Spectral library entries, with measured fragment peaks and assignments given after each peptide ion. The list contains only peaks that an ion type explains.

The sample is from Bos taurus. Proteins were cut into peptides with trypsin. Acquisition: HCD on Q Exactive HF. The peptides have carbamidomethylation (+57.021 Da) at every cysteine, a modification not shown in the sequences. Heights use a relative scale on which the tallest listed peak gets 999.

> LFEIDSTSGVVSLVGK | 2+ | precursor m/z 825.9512
147.113 -- 310 [y1]
204.134 -- 382 [y2]
229.118 -- 240 [internal-ID]
233.165 -- 967 [a2]
261.159 -- 934 [b2]
277.119 -- 279 [internal-FE]
372.185 -- 183 [b3-H2O]
390.201 -- 922 [b3]
503.320 -- 288 [y5]
602.387 -- 271 [y6]
845.507 -- 343 [y9]
893.441 -- 203 [b8]
946.566 -- 296 [y10]
1033.579 -- 340 [y11]
1148.617 -- 999 [y12]
1261.675 -- 370 [y13]
1390.732 -- 402 [y14]
Match confidence: near certain

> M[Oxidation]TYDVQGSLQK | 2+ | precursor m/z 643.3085
147.112 -- 392 [y1]
221.095 -- 364 [a2]
249.089 -- 673 [b2]
258.142 -- 260 [y2-NH3]
275.171 -- 210 [y2]
388.254 -- 159 [y3]
475.283 -- 146 [y4]
527.179 -- 337 [b4]
532.310 -- 820 [y5]
611.303 -- 198 [prec-CH4SO²⁺]
660.370 -- 617 [y6]
759.430 -- 436 [y7]
874.460 -- 999 [y8]
1037.523 -- 958 [y9]
1138.578 -- 254 [y10]
Match confidence: near certain